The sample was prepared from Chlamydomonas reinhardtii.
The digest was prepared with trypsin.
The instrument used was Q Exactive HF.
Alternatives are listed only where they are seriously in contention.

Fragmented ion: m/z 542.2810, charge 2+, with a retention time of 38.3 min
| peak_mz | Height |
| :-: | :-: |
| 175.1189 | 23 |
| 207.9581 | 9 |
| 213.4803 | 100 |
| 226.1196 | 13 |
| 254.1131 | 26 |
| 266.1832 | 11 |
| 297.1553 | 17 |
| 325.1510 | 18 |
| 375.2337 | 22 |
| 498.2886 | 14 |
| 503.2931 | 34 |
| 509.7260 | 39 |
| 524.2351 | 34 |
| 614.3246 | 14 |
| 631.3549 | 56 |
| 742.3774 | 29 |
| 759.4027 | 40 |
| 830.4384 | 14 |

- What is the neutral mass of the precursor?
  1082.547 Da, from (m/z − 1.00728) × 2.

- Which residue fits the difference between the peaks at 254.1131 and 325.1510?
  A difference of 71.0379 is observed; it matches alanine (A), residue mass 71.0371.

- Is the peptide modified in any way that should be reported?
  Yes. Reportable: cyclisation to pyroglutamate on the N-terminus.

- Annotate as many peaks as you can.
  175.1189: y1, 375.2337: y3, 503.2931: y4, 631.3549: y5, 759.4027: y6, 830.4384: y7, 254.1131: b3, 325.1510: b4, 614.3246: y5-NH3, 742.3774: y6-NH3, 226.1196: a3, 297.1553: a4

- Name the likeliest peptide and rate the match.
  * [-17.0265]-QAAAQQQSLR [very strong]

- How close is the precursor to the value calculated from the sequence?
  Against the calculated m/z of 542.2807, the error is +0.5 ppm.

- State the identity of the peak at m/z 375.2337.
  That peak, m/z 375.2337, is y3: the last 3 residues (SLR), charge 1+.

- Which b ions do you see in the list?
  b3 and b4.

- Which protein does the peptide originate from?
  GrpE protein homolog (CHLRE_14g632000v5, A0A2K3CYR7), residues 660 to 669.